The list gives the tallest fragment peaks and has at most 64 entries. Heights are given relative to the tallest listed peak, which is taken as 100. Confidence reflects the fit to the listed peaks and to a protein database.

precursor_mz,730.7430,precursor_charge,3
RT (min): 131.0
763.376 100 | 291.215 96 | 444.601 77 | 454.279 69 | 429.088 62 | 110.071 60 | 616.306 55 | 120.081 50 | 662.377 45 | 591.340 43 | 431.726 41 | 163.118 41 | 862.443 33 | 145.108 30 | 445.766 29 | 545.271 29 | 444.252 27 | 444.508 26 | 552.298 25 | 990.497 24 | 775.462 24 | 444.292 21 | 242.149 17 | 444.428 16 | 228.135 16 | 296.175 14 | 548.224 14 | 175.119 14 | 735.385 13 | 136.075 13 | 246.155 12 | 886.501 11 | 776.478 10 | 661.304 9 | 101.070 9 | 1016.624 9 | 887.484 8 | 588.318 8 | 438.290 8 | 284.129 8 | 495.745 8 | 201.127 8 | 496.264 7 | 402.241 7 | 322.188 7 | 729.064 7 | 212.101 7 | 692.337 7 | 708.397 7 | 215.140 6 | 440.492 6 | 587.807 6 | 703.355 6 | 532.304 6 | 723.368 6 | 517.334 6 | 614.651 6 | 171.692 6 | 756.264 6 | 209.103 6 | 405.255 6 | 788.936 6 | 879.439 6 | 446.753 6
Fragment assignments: immonium Q = 101.07, immonium H = 110.07, immonium F = 120.08, immonium Y = 136.08, cleaved tag = 145.11, internal AH = 209.10, internal VQ = 228.14, internal QL = 242.15, b1 = 246.16, internal PDA = 284.13, y1 = 291.22, y3++ = 296.18, internal LAH = 322.19, y2 = 454.28, b4 = 545.27, a5 = 588.32, y3 = 591.34, b5 = 616.31, y4 = 662.38, a6 = 735.39, b6 = 763.38, y5 = 775.46, y5 M+1 = 776.48, b7 = 862.44, y6-NH3 = 886.50, b8 = 990.50
Suggested sequence: [iTRAQ4plex]-TSPDAFVQLALQLAHYK[iTRAQ4plex] (99%)
PTMs: an iTRAQ 4-plex tag on the N-terminus and an iTRAQ 4-plex tag on K17
Calculated monoisotopic mass: 2189.2088 Da
Mass error: -0.8 ppm
Intensity explained: 58%
Backbone bonds with an ion: 11 of 16
Source protein: Carnitine O-palmitoyltransferase 1, liver isoform (CPT1A, P50416)
Residues: 564-580

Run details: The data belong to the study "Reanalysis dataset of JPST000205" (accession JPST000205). This one is from Homo sapiens. Recorded for this sample: strain: HCT116; material: cells; health: colorectal cancer; itraq mix: metastatic clone (116, 117) vs non-metastatic parent clone (114, 115). Proteins were proteolysed with trypsin. Data were collected on LTQ Orbitrap Velos.